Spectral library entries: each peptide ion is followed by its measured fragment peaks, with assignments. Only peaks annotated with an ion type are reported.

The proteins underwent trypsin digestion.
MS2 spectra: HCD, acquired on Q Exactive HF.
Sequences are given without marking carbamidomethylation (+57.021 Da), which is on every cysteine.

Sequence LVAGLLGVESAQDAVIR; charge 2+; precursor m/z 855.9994
101.072 (9) (imm(Q))
102.056 (5) (imm(E))
129.066 (4) (int(AG))
129.103 (14) (int(GV-28))
143.118 (8) (int(VA-28))
157.098 (4) (int(GV))
158.093 (3) (y1-17)
171.113 (8) (int(VA))
175.119 (33) (y1)
185.165 (39) (a2)
199.181 (7) (int(LL-28))
201.124 (11) (int(VE-28))
213.160 (32) (b2)
227.176 (8) (int(LL))
228.135 (11) (int(VAG))
229.119 (5) (int(VE))
242.150 (36) (int(AGL))
270.182 (4) (int(LGV))
271.177 (3) (y2-17)
284.197 (15) (b3)
286.140 (4) (int(GVE))
288.203 (11) (y2)
313.224 (13) (a4)
341.219 (34) (b4)
355.234 (39) (int(AGLL))
383.266 (5) (int(LLGV))
387.272 (6) (y3)
426.308 (24) (a5)
454.303 (23) (b5)
458.309 (28) (y4)
539.392 (5) (a6)
567.387 (4) (b6)
573.336 (7) (y5)
596.413 (3) (a7)
624.408 (6) (b7)
701.395 (8) (y6)
772.431 (12) (y7)
859.463 (30) (y8)
970.495 (6) (y9-18)
988.506 (51) (y9)
1087.575 (19) (y10)
1144.596 (100) (y11)
1257.681 (45) (y12)
1370.767 (5) (y13)
1427.786 (7) (y14)
1498.826 (8) (y15)
Confidence in the match: firm

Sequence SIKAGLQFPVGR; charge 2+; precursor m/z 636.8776
101.071 (17) (imm(Q))
112.087 (9) (imm(R-17))
120.081 (50) (imm(F))
157.109 (5) (y1-18)
158.093 (13) (y1-17)
173.129 (12) (a2)
175.119 (66) (y1)
183.113 (6) (b2-18)
201.124 (12) (b2)
215.114 (6) (y2-17)
232.141 (8) (y2)
242.150 (9) (int(AGL))
329.219 (6) (b3)
372.261 (7) (a4)
400.256 (21) (b4)
411.235 (12) (y4-17)
428.262 (25) (y4)
457.277 (9) (b5)
542.366 (6) (a6)
570.362 (8) (b6)
575.330 (17) (y5)
593.359 (13) (y11^2)
627.869 (7) (precursor-18^2)
698.420 (11) (b7)
703.389 (17) (y6)
816.472 (11) (y7)
845.488 (10) (b8)
873.494 (69) (y8)
944.531 (100) (y9)
Confidence in the match: firm

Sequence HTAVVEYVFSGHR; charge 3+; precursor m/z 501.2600
102.056 (18) (imm(E))
110.072 (41) (imm(H))
112.087 (5) (imm(R-17))
120.081 (59) (imm(F))
136.076 (100) (imm(Y))
143.118 (14) (int(AV-28))
155.082 (3) (int(TA-18))
157.109 (3) (y1-18)
158.093 (6) (y1-17)
171.113 (5) (int(AV))
171.149 (6) (int(VV-28))
173.092 (4) (int(TA))
175.119 (45) (y1)
195.088 (5) (int(GH))
199.145 (3) (int(VV))
201.124 (9) (int(VE-28))
207.113 (5) (int(FS-28))
228.620 (3) (y4^2)
229.119 (5) (int(VE))
235.108 (3) (int(FS))
239.114 (11) (b2)
295.152 (3) (y2-17)
302.154 (6) (y5^2)
310.151 (5) (b3)
312.178 (3) (y2)
369.200 (11) (y3)
381.225 (3) (a4)
391.210 (3) (b4-18)
409.220 (17) (b4)
456.231 (32) (y4)
480.293 (3) (a5)
490.277 (4) (b5-18)
508.288 (15) (b5)
585.290 (3) (y5-18)
586.274 (4) (y5-17)
603.300 (60) (y5)
619.320 (6) (b6-18)
637.330 (33) (b6)
702.368 (15) (y6)
772.400 (4) (a7)
782.382 (5) (b7-18)
800.393 (14) (b7)
865.431 (8) (y7)
899.462 (3) (b8)
Confidence in the match: firm